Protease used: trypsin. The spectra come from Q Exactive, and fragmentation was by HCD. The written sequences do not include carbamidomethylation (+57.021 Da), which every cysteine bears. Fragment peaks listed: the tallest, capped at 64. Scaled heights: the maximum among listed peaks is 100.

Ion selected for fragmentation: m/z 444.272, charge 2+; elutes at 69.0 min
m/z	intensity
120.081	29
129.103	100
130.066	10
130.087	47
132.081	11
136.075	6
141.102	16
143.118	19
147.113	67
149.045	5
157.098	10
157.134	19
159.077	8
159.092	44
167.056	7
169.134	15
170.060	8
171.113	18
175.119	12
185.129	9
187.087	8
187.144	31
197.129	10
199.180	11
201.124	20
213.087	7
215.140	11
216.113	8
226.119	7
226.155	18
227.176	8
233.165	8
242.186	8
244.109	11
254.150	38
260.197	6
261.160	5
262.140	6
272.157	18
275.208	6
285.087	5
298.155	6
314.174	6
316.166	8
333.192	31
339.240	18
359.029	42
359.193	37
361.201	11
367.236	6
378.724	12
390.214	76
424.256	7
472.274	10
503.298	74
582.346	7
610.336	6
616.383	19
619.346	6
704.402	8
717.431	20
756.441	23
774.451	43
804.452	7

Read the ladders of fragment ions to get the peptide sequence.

From precursor m/z 444.272 and charge 2+, the neutral mass comes to 886.529 Da.

With water plus a proton (19.018) as the starting point, the y ladder from the C-terminus reads:
y1 147.113: +128.095 = K
y2 333.192: +186.079 = W
y3 390.214: +57.022 = G
y4 503.298: +113.084 = L/I
y5 616.383: +113.085 = L/I
y6 717.431: +101.048 = T
y7 774.451: +57.020 = G
Beyond the last y ion, up to the whole peptide (MH+): 113.09 = L/I

b series, read from the N-terminus, beginning at a proton (1.007):
b2 171.113: +170.106 = a mass that would fit A + V, or G + L/I
b3 272.157: +101.044 = T

The peptide LGTIIGWK is the match, with a theoretical mass of 886.528 Da. The ladders do not distinguish L from I.

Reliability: confident
Labelled peaks: y1-H2O 129.103; y1-NH3 130.087; a2 143.118; y1 147.113; GT internal 159.077; imm(W) 159.092; b2 171.113; TI-CO internal 187.144; TI-H2O internal 197.129; II-CO internal 199.180; TI internal 215.140; GW-CO internal 216.113; II internal 227.176; GW internal 244.109; b3-H2O 254.150; b3 272.157; y2-NH3 316.166; y2 333.192; b4-H2O 367.236; y7-H2O++ 378.724; y3 390.214; y4 503.298; y5 616.383; y6 717.431; y7-H2O 756.441; y7 774.451